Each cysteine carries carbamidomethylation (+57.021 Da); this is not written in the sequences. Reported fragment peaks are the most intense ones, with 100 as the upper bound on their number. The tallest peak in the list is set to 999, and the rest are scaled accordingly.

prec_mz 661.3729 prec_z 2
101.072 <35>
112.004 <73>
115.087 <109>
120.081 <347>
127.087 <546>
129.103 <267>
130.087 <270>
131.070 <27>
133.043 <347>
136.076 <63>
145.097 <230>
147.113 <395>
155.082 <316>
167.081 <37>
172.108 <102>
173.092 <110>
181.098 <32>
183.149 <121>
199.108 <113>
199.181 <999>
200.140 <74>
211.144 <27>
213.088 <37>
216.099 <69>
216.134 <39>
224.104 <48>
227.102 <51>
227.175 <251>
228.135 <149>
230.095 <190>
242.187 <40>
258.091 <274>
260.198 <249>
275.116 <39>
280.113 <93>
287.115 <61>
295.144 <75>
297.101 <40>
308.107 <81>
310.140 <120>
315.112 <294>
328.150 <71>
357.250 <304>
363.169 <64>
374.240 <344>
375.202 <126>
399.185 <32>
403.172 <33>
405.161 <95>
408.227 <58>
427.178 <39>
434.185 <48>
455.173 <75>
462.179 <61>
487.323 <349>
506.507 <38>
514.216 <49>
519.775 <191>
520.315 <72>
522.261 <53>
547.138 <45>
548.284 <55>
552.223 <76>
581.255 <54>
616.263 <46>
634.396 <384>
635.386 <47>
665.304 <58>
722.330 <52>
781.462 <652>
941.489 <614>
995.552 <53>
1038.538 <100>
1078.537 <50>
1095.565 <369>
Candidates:
* LLGPCFFLNLK, 0.99
Calculated monoisotopic mass: 1320.7264 Da; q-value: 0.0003
Annotation: 199.181 is a2, 781.462 is y6, 941.489 is y7, 127.087 is int(GP-CO), 147.113 is y1, 634.396 is y5, 1095.565 is y9, 487.323 is y4, 120.081 is Imm-F, 133.043 is Imm-C(cam), 374.240 is y3, 155.082 is int(GP), 315.112 is int(GPC), 258.091 is int(PC), 130.087 is y1-NH3, 129.103 is y1-H2O, 227.175 is b2, 260.198 is y2, 519.775 is y8(2+), 230.095 is int(PC-CO), 228.135 is int(LN), 375.202 is int(FLN), 1038.538 is y8, 405.161 is int(PCF), 280.113 is int(CF-CO), 308.107 is int(CF), 552.223 is int(PCFF), 455.173 is int(CFF), 295.144 is int(FF), 200.140 is int(LN-CO), 462.179 is int(GPCF), 408.227 is int(FFL), 548.284 is y9(2+), 1078.537 is y9-NH3, 242.187 is y2-H2O
Looks chimeric with: TADPETASLVTNFIYPLK (3+), giving 173.092 is b2, 357.250 is y3, 514.216 is b5, 520.315 is y4, 995.552 is y8

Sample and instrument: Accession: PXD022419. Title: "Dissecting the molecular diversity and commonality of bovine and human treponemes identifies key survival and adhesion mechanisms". The sample: organism: Treponema pedis; material: cell pellet. The digesting enzyme was trypsin. Instrument: Q Exactive.